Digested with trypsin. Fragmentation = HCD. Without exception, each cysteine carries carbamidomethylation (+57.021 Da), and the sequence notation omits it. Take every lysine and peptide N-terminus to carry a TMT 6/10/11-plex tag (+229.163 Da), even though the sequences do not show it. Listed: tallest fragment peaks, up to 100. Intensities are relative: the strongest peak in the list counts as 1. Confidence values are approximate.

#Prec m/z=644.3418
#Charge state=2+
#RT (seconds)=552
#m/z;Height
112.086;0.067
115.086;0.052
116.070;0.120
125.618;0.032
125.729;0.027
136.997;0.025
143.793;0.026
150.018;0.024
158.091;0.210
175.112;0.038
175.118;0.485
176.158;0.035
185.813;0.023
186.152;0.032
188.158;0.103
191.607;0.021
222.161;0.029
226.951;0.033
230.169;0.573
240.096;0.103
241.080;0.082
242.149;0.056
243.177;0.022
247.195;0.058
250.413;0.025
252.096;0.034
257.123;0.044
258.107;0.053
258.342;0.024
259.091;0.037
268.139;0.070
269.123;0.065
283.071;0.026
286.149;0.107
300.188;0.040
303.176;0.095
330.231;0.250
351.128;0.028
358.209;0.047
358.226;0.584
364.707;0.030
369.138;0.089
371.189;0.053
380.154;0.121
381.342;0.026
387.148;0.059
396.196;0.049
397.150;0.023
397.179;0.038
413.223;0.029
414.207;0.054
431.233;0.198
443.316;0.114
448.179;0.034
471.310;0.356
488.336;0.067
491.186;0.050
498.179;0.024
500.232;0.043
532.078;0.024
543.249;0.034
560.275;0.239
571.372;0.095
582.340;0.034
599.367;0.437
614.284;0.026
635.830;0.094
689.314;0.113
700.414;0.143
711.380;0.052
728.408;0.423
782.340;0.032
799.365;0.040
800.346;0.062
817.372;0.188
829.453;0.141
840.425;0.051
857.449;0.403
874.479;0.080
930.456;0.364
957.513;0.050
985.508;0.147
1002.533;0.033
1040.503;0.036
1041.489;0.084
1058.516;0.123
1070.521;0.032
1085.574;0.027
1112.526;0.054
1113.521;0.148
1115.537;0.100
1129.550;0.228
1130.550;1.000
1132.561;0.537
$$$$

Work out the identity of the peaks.
- 175.118: y1 +R
- 303.176: y2 +Q
- 431.233: y3 +Q
- 560.275: y4 +E
- 689.314: y5 +E
- 817.372: y6 +Q
- 930.456: y7 +L
- 358.226: b1 +Q
- 471.310: b2 +L
- 599.367: b3 +Q
- 728.408: b4 +E
- 857.449: b5 +E
- 985.508: b6 +Q
- 158.091: y1-NH3
- 286.149: y2-NH3
- 413.223: y3-H2O
- 414.207: y3-NH3
- 543.249: y4-NH3
- 799.365: y6-H2O
- 800.346: y6-NH3
- 582.340: b3-NH3
- 711.380: b4-NH3
- 840.425: b5-NH3
- 330.231: a1
- 443.316: a2
- 571.372: a3
- 700.414: a4
- 829.453: a5
- 957.513: a6
- 635.830: prec-NH3 2+
- 240.096: int(QE-H2O)
- 241.080: int(EE-H2O)
- 242.149: int(LQ)
- 257.123: int(QQ)
- 258.107: int(QE)
- 259.091: int(EE)
- 369.138: int(QEE-H2O)
- 371.189: int(LQE)
- 387.148: int(QEE)
- 500.232: int(LQEE)
- 112.086: immonium R-NH3
- 230.169: tag ion

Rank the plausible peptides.
1) QLQEEQQR | 0.99

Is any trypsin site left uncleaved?
No missed cleavages.

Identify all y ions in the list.
y1, y2, y3, y4, y5, y6 and y7.

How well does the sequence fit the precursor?
m/z calculated: 644.3464. Resulting error: -7.1 ppm.